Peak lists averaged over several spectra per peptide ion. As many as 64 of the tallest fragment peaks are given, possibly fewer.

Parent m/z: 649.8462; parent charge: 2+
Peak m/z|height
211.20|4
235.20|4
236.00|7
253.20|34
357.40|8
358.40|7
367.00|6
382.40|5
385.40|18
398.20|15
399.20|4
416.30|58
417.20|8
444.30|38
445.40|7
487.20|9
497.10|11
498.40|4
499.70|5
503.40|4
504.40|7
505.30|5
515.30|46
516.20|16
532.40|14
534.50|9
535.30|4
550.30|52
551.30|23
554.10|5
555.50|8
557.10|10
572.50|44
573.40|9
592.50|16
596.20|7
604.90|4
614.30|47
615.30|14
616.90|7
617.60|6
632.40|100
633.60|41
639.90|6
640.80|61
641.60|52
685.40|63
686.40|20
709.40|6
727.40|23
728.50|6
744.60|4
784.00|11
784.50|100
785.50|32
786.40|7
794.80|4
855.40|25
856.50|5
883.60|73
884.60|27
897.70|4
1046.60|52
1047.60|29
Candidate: DHYVVIQPTAR
ID confidence: 99%
Not ruled out: none found
PTMs: none; Formula: C58H91N17O17; Protein's organism: Escherichia coli
Peaks accounted for:
235.20 b2-H2O
253.20 b2
398.20 b3-H2O
416.30 b3
417.20 b3 isotope
444.30 y4
445.40 y4 isotope
487.20 a4
497.10 b4-H2O
515.30 b4
516.20 b4 isotope
572.50 y5
573.40 y5 isotope
592.50 y10(2+)
614.30 b5
615.30 b5 isotope
640.80 parent-H2O(2+)
685.40 y6
686.40 y6 isotope
709.40 b6-H2O
727.40 b6
728.50 b6 isotope
784.50 y7
785.50 y7 isotope
855.40 b7
856.50 b7 isotope
883.60 y8
884.60 y8 isotope
1046.60 y9
1047.60 y9 isotope

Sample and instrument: organism=Escherichia coli. Spectra were acquired by CID fragmentation. Low-resolution MS/MS; allow 0.5 m/z on fragment masses.